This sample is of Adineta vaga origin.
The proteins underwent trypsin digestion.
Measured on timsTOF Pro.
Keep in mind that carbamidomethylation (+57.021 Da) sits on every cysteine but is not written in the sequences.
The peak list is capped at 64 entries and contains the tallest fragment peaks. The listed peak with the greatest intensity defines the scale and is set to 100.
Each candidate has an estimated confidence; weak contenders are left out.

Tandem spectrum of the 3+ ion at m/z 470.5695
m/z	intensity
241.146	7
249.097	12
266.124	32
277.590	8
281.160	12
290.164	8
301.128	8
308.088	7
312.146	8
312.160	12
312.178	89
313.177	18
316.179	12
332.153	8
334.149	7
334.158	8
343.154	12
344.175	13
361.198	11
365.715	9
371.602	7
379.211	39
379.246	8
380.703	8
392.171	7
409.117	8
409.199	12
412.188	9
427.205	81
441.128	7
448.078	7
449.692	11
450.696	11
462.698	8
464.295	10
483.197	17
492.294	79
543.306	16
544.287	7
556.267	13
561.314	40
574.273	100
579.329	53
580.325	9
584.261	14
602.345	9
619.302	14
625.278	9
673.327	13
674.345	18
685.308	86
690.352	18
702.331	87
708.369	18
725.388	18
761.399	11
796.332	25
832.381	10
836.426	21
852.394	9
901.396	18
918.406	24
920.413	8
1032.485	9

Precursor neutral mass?
(m/z − 1.00728) × 3 = 1408.687 Da.

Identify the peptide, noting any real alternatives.
HQLLSEQFDHR
ID confidence: 0.99
Next best: none

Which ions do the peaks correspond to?
312.178: y2 | 427.205: y3 | 574.273: y4 | 702.331: y5 | 918.406: y7 | 266.124: b2 | 379.211: b3 | 492.294: b4 | 579.329: b5 | 290.164: b5^2 | 708.369: b6 | 836.426: b7 | 409.199: y3-H2O | 556.267: y4-H2O | 685.308: y5-NH3 | 343.154: y5-NH3^2 | 249.097: b2-NH3 | 361.198: b3-H2O | 561.314: b5-H2O | 281.160: b5-H2O^2 | 690.352: b6-H2O | 464.295: a4

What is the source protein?
ADP-ribosylation factor (EDS130_LOCUS16213, A0A814IRH9, Adineta ricciae), residues 228 to 238 (other genes whose proteins hold it: 5).

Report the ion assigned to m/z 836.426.
For m/z 836.426, the assignment is b7: the first 7 residues (HQLLSEQ), charge 1+.